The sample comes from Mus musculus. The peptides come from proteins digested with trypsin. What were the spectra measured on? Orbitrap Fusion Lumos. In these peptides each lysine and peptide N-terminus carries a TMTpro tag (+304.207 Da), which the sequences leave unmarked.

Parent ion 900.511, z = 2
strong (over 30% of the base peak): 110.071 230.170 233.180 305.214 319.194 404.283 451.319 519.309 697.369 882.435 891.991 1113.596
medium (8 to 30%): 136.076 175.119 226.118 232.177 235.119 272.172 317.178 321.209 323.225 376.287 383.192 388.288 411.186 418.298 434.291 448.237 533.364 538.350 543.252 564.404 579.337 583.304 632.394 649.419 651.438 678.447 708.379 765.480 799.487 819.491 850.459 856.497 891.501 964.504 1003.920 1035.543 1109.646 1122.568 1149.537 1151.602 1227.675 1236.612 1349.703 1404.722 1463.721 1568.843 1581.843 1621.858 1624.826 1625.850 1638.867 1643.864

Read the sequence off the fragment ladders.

The uncharged mass of the precursor at m/z 900.511 (2+) is 1799.007 Da.

y ladder as read from the C-terminus, with water plus a proton (19.018) as the base:
y1 451.319: +432.301 = K(+304.21)
y2 564.404: +113.085 = L/I
y3 678.447: +114.043 = N
y4 765.480: +87.033 = S
Going from the last y ion to the whole peptide (MH+): 1034.53 = unidentified residues

Reading the b ions from the N-terminus, with a proton (1.007) as the start:
b1 404.283: +403.276 = V with the terminal +304.21
b2 519.309: +115.026 = D
b3 632.394: +113.085 = L/I
b ion 850.459: +218.065 = a gap, perhaps A + M(+15.99), or M + S
b ion 964.504: +114.045 = N
b ion 1035.543: +71.039 = A
b ion 1122.568: +87.025 = S
b ion 1236.612: +114.044 = N
b ion 1349.703: +113.091 = L/I
From: last b ion; to: whole peptide (MH+ - H2O); difference: 432.30 = K(+304.21)

That gives VDL[218.065]NASNLK; these steps do not settle the rest. Read L as L or I.

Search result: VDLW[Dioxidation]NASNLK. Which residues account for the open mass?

- W[Dioxidation]: calculated 218.069, observed 218.065
Its calculated mass is 1799.007 Da, and the precursor gives 1799.007.

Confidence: 90%
Labelled peaks:
y1	451.32
y2	564.40
y3	678.45
y4	765.48
b1	404.28
b2	519.31
b3	632.39
b4	850.46
b5	964.50
b6	1035.54
b7	1122.57
b8	1236.61
b9	1349.70
y1-NH3	434.29
y5-NH3	819.49
y7-NH3	1151.60
a1	376.29
precursor-H2O++	891.50
precursor-NH3++	891.99
whole tag	305.21